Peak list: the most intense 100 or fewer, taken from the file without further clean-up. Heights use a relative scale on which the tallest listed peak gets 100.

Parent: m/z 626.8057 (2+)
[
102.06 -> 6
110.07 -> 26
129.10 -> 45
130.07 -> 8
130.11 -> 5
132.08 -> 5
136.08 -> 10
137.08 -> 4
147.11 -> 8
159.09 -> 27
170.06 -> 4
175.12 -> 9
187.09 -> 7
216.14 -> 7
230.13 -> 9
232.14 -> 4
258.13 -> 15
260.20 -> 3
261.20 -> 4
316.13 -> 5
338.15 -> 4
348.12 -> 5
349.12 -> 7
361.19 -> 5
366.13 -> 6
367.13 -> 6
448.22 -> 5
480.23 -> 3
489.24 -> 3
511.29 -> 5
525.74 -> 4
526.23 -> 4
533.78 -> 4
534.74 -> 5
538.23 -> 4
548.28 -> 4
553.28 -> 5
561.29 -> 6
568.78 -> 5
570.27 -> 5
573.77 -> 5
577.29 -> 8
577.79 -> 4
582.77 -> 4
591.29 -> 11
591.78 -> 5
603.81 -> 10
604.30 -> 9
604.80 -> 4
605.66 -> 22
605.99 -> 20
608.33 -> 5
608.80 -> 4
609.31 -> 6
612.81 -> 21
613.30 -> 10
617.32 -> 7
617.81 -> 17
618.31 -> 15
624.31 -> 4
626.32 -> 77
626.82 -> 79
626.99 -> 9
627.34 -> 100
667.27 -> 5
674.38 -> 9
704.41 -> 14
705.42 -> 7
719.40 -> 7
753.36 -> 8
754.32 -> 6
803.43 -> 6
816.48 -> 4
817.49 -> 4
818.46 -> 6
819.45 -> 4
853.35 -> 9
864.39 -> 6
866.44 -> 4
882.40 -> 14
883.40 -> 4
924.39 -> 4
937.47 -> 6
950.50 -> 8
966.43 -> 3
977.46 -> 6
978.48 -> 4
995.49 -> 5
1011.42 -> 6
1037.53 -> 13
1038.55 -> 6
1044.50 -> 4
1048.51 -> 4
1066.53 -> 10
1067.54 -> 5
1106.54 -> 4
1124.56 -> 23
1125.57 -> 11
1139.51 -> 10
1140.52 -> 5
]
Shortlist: {"IAWEEAEHAS[Dehydrated]K": "70%"}
Observed mass: 1251.597 Da
Assigned peaks: 147.11 -> y1; 216.14 -> y2; 624.31 -> y6; 753.36 -> y7; 882.40 -> y8; 534.74 -> y9++; 1139.51 -> y10; 570.27 -> y10++; 966.43 -> b8; 129.10 -> y1-H2O; 864.39 -> y8-H2O; 525.74 -> y9-H2O++; 526.23 -> y9-NH3++; 338.15 -> int(AEH); 102.06 -> imm E; 110.07 -> imm H; 159.09 -> imm W; 130.11 -> y1-H2O iso1; 883.40 -> y8 iso1

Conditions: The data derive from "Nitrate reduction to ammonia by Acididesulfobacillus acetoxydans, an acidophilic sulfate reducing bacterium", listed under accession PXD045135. The sample material stems from Acididesulfobacillus acetoxydans. Experimental condition: strain: DSM 29876; material: cells; medium: anoxic basal medium with glycerol and yeast extract; time: mid-exponential phase; treatment: nitrate as electron acceptor (20 mM nitrate). Digestion: trypsin. Spectra were recorded on Orbitrap Exploris 480 using HCD fragmentation.